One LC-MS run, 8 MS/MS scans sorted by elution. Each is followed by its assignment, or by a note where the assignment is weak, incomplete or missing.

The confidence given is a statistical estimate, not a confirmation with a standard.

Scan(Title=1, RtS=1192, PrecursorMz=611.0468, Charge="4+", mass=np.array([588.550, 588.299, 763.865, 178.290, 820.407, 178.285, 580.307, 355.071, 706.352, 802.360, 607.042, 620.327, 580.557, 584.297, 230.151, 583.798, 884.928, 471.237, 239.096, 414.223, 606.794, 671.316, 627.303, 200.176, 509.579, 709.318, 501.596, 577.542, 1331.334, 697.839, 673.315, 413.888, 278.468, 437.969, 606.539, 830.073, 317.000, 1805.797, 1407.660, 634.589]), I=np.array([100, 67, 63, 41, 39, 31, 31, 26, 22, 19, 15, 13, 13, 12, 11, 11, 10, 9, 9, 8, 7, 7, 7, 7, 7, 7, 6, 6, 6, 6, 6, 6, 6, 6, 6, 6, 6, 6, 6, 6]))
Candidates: {"TKEANEEIDGDE[Methyl]RPETSHLTR": "15%", "TKEANEEIDGDERPE[Methyl]TSHLTR": "15%", "TKEANEEIDGDER[Methyl]PETSHLTR": "5%", "another sequence or form": "65%"}
Positional isomers that this scan does not fully resolve.
Fragment annotation for the first candidate: 620.327 -> y10++; 413.888 -> y10+++; 706.352 -> y12++; 471.237 -> y12+++; 763.865 -> y13++; 509.579 -> y13+++; 820.407 -> y14++; 884.928 -> y15++; 671.316 -> y17+++; 230.151 -> b2; 673.315 -> b6; 802.360 -> b7; 697.839 -> y12-NH3++; 606.539 -> precursor-H2O++++; 606.794 -> precursor-NH3++++; 414.223 -> y10+++ iso1; 607.042 -> precursor-NH3++++ iso1

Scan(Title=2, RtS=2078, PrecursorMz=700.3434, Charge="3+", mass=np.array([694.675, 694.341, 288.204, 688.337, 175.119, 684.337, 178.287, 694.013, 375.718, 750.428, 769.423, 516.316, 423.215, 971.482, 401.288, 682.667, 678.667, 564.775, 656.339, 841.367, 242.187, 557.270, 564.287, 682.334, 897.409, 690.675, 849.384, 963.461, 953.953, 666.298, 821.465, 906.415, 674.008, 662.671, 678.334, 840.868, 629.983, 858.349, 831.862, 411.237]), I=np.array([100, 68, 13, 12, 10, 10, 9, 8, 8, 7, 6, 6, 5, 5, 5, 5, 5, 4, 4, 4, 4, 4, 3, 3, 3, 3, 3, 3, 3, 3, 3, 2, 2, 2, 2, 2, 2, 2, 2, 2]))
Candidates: {"VERGDVISDGPEAPHDILR plus an aluminium ion in place of three protons (+23.958 Da), site not determined": "90%"}
Fragment annotation: 175.119 -> y1; 288.204 -> y2; 401.288 -> y3; 516.316 -> y4; 750.428 -> y6; 375.718 -> y6++; 821.465 -> y7; 411.237 -> y7++; 564.775 -> y10++; 557.270 -> b5; 656.339 -> b6; 769.423 -> b7; 971.482 -> b9; 906.415 -> b17++; 666.298 -> b13-H2O++; 840.868 -> b16-H2O++; 897.409 -> b17-H2O++; 953.953 -> b18-H2O++; 694.341 -> precursor-H2O+++; 694.675 -> precursor-NH3+++; 841.367 -> b16-H2O++ iso1

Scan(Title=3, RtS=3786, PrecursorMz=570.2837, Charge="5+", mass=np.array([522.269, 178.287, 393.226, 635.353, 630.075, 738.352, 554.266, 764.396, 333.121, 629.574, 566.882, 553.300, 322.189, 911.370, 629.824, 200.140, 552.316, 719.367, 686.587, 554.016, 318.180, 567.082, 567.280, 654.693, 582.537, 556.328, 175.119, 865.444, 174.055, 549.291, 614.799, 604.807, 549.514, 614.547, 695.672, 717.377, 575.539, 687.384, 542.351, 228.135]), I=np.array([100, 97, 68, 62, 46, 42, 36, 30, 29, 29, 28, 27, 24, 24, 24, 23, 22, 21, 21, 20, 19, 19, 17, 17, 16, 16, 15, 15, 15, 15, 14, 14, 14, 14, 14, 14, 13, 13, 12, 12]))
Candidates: {"NW[Dioxidation]VM[Oxidation]IPHVTHFDKTDITELEAFR": "35%", "another sequence or form": "65%"}
Fragment annotation: 175.119 -> y1; 322.189 -> y2; 393.226 -> y3; 522.269 -> y4; 635.353 -> y5; 318.180 -> y5++; 764.396 -> y6; 865.444 -> y7; 719.367 -> y12++; 333.121 -> b2; 738.352 -> b18+++; 566.882 -> precursor-NH3^5; 567.082 -> precursor-NH3^5 iso1; 567.280 -> precursor-NH3^5 iso2

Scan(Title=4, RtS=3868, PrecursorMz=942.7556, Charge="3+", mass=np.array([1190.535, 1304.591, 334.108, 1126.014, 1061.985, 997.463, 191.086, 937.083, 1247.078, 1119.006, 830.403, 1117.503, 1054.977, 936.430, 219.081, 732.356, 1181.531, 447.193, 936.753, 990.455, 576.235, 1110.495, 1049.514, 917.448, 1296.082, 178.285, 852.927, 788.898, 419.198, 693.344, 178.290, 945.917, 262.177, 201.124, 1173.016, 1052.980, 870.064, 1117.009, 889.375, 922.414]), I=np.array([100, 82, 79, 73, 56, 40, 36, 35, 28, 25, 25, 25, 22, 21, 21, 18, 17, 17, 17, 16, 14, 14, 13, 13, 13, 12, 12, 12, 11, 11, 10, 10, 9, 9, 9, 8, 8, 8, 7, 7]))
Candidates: {"SMDLEQEC[Carbamidomethyl]EQLREELNETNSE[Methyl]TK": "50%", "SMDLEQEC[Carbamidomethyl]EQLREELNETNSETK[Methyl]": "15%", "another sequence or form": "35%"}
Positional isomers that this scan does not fully resolve.
Fragment annotation for the first candidate: 693.344 -> y6; 936.430 -> y8; 1049.514 -> y9; 732.356 -> y12++; 788.898 -> y13++; 852.927 -> y14++; 917.448 -> y15++; 997.463 -> y16++; 1061.985 -> y17++; 1126.014 -> y18++; 1190.535 -> y19++; 1247.078 -> y20++; 1304.591 -> y21++; 870.064 -> y21+++; 219.081 -> b2; 334.108 -> b3; 447.193 -> b4; 576.235 -> b5; 889.375 -> b14++; 945.917 -> b15++; 1052.980 -> y17-H2O++; 1117.009 -> y18-H2O++; 1117.503 -> y18-NH3++; 1181.531 -> y19-H2O++; 1296.082 -> y21-NH3++; 191.086 -> a2; 419.198 -> a4; 936.753 -> precursor-H2O+++; 937.083 -> precursor-NH3+++

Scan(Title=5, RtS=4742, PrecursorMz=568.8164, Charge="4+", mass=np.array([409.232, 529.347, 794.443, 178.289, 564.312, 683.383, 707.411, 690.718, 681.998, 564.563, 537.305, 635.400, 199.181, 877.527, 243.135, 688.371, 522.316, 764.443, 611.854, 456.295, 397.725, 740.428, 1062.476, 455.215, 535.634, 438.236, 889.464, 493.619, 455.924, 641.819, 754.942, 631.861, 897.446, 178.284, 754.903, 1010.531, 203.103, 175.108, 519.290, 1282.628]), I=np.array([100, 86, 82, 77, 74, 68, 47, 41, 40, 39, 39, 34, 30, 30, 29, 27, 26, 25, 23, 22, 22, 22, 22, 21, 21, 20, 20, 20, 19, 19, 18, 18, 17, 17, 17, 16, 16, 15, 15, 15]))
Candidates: {"TTNTHTLQIE[Methyl]EILELLPHR": "45%", "TTNTHTLQIEE[Methyl]ILELLPHR": "45%"}
Positional isomers that this scan does not fully resolve.
Fragment annotation for the first candidate: 409.232 -> y3; 522.316 -> y4; 635.400 -> y5; 764.443 -> y6; 877.527 -> y7; 631.861 -> y10++; 690.718 -> y17+++; 203.103 -> b2; 897.446 -> b8; 1010.531 -> b9; 1282.628 -> b11; 641.819 -> b11++; 754.903 -> b13++; 175.108 -> a2; 564.312 -> precursor-H2O++++; 564.563 -> precursor-NH3++++

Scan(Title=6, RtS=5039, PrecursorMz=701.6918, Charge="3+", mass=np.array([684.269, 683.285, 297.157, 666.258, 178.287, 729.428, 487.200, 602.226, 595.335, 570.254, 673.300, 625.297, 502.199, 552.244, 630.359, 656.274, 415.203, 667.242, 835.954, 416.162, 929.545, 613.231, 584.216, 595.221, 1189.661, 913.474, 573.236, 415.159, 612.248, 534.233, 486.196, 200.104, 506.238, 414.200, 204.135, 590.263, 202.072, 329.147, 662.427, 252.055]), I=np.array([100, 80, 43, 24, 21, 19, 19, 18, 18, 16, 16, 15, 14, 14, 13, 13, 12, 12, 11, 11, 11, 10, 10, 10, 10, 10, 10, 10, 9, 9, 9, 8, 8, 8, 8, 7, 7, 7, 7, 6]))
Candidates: unknown

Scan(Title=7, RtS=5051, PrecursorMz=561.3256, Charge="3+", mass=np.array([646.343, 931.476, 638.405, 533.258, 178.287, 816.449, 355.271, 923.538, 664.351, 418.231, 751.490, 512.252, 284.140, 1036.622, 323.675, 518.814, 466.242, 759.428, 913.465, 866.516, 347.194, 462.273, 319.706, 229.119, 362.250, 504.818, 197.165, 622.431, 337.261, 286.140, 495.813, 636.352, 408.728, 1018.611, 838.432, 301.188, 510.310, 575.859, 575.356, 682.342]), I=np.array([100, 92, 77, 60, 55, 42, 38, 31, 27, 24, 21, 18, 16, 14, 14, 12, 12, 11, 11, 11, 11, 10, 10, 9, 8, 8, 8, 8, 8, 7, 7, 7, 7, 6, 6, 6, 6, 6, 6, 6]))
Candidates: {"KLLPWIDGLLDAGE[Methyl]K": "85%", "another sequence or form": "15%"}
Fragment annotation: 347.194 -> y3; 418.231 -> y4; 533.258 -> y5; 646.343 -> y6; 323.675 -> y6++; 759.428 -> y7; 816.449 -> y8; 408.728 -> y8++; 931.476 -> y9; 466.242 -> y9++; 664.351 -> y12++; 355.271 -> b3; 638.405 -> b5; 319.706 -> b5++; 751.490 -> b6; 866.516 -> b7; 923.538 -> b8; 462.273 -> b8++; 1036.622 -> b9; 518.814 -> b9++; 575.356 -> b10++; 913.465 -> y9-H2O; 337.261 -> b3-H2O; 1018.611 -> b9-H2O; 229.119 -> internal-ID; 284.140 -> internal-PW; 286.140 -> internal-IDG; 510.310 -> internal-LLPW; 512.252 -> internal-PWID; 575.859 -> b10++ iso1

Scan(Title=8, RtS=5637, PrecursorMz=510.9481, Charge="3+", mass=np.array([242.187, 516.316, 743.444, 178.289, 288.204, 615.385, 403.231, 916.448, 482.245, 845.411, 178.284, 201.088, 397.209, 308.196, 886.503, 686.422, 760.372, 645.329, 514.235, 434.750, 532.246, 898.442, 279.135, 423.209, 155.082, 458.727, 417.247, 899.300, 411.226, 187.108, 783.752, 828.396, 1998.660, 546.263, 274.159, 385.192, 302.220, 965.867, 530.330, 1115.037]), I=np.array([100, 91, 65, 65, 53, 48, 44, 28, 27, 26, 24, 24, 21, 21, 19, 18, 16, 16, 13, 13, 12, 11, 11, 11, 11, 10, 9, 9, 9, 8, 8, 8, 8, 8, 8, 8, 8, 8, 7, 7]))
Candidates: {"AEISMLE[Methyl]GAVLDIR": "90%"}
Fragment annotation: 288.204 -> y2; 403.231 -> y3; 516.316 -> y4; 615.385 -> y5; 308.196 -> y5++; 686.422 -> y6; 743.444 -> y7; 886.503 -> y8; 201.088 -> b2; 532.246 -> b5; 645.329 -> b6; 845.411 -> b8; 916.448 -> b9; 434.750 -> y8-H2O++; 514.235 -> b5-H2O; 898.442 -> b9-H2O

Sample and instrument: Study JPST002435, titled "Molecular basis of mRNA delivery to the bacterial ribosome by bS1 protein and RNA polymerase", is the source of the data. Sample: Escherichia coli. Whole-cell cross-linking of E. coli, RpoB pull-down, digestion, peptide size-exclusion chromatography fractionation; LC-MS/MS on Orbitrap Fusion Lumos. The sample: fraction: peptide SEC fraction 8. Digestion of the proteins employed trypsin. The peptide ions were fragmented by HCD; the mass spectrometer was Orbitrap Fusion Lumos.